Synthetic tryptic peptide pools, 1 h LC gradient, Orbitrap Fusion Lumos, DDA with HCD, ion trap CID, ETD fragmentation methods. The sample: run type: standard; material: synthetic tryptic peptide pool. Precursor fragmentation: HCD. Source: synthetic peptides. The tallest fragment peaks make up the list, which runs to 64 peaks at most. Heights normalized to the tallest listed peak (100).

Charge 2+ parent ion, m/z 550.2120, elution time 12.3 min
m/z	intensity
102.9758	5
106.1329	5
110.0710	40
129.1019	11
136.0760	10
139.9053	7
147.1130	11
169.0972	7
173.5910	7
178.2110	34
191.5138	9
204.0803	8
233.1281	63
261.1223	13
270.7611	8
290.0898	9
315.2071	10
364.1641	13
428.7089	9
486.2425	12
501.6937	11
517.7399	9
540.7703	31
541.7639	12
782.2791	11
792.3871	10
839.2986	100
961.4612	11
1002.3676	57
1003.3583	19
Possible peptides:
#1 PYGC[Carbamidomethyl]EEC[Carbamidomethyl]GK (prob. 0.80)
#2 PYEC[Carbamidomethyl]GEC[Carbamidomethyl]GK (prob. 0.15)
More than one peptide fits the precursor and some of the fragments.
Precursor neutral mass: 1098.409 Da
Assigned peaks for the leading candidate: 129.1019 (y1-18) | 136.0760 (immonium Y) | 147.1130 (y1) | 233.1281 (a2) | 261.1223 (b2) | 364.1641 (y3) | 782.2791 (y6) | 839.2986 (y7) | 1002.3676 (y8) | 1003.3583 (y8 isotope)